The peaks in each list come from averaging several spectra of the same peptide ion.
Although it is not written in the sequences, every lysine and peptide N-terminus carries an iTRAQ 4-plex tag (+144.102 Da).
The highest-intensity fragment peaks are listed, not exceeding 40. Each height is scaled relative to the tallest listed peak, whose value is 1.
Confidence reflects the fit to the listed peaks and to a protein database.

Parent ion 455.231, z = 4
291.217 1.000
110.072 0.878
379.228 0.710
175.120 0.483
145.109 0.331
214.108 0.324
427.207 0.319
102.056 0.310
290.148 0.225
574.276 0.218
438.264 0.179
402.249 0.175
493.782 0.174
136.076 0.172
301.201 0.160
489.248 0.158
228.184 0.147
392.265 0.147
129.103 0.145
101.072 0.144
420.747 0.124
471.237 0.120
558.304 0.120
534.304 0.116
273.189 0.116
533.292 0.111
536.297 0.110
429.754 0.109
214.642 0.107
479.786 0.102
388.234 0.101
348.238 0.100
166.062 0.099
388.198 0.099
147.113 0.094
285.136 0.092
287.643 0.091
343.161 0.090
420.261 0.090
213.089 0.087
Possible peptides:
  QKPDTQEEFHDR: 0.99
PTMs: only the fixed ones | Residues whose order the peaks leave open: Q1-K2, P3-D4
Peak annotations: 175.120 [y1] | 290.148 [y2] | 427.207 [y3] | 214.108 [y3^2] | 574.276 [y4] | 287.643 [y4^2] | 273.189 [b2^2] | 379.228 [b4^2] | 429.754 [b5^2] | 493.782 [b6^2] | 558.304 [b7^2] | 343.161 [y5-H2O^2] | 420.747 [b5-H2O^2] | 213.089 [int PD] | 285.136 [int FH] | 101.072 [imm. Q] | 102.056 [imm. E] | 110.072 [imm. H] | 145.109 [intact tag]

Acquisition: The material is from Plasmodium falciparum. These are HCD spectra.